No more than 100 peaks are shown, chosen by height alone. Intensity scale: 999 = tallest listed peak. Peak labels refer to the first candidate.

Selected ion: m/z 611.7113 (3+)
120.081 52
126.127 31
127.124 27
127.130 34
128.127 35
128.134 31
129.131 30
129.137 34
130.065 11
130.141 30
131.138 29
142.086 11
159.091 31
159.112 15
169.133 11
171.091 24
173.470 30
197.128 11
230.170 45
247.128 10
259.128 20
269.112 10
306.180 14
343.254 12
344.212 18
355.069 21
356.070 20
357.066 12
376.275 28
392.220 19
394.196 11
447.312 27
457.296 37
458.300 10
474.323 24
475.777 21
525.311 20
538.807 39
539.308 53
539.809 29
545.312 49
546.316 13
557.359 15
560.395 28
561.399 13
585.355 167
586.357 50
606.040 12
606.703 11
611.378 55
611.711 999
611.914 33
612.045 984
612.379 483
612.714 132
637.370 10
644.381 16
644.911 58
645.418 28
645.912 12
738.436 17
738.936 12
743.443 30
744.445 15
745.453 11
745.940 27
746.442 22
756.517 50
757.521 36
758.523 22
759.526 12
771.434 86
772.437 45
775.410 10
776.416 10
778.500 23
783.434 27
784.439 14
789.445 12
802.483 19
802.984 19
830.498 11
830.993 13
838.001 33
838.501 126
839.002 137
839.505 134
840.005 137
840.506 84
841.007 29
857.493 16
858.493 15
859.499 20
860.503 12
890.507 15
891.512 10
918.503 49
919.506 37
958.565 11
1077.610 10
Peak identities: none made
Peptide: no reliable match
Neutral mass: 1832.112 Da

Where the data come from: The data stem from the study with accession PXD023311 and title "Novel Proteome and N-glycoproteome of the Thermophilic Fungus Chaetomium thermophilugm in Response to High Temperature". Organism of origin: Thermochaetoides thermophila. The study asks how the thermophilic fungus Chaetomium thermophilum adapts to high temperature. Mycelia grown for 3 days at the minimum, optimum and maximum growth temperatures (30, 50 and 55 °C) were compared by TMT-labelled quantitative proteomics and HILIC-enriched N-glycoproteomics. The sample: strain: CGMCC 3.17990; material: mycelium; medium: CCM medium; time: 3 days growth; temperature: 30, 50 and 55 °C mixed in one TMT set; fraction: 3. Proteolytic enzyme: trypsin. The spectra come from Q Exactive Plus, and fragmentation was by HCD.